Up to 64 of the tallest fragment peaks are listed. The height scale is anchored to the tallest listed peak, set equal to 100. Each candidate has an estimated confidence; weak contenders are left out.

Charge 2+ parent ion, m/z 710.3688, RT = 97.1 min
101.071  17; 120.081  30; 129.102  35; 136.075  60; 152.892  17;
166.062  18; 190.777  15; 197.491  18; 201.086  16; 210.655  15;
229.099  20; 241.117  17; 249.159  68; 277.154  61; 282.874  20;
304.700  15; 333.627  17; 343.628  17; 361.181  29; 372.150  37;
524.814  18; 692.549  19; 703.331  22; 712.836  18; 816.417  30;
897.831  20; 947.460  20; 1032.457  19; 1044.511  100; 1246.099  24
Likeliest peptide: YIVPMIQVDGER
Est. probability: 99%
Precursor error: +0.2 ppm | Cleavages seen: 6 of 11 | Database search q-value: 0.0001 | Protein: alcohol dehydrogenase (NADP(+)) (AKR1A1, A0A671UXD9) | Species: Sparus aurata | Neutral mass: 1418.723 Da | Order not shown by the fragments: Y1-I2, Q7-D9, G10-R12
Ion assignments: 361.181 is y3; 703.331 is y6; 816.417 is y7; 947.460 is y8; 1044.511 is y9; 277.154 is b2; 249.159 is a2; 229.099 is PM internal; 101.071 is imm. Q; 136.075 is imm. Y

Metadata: The sample material stems from Sparus aurata. Experimental condition: material: skin mucus; treatment: hypoxia. Proteins were digested with trypsin. Tandem mass spectra were obtained on Q Exactive.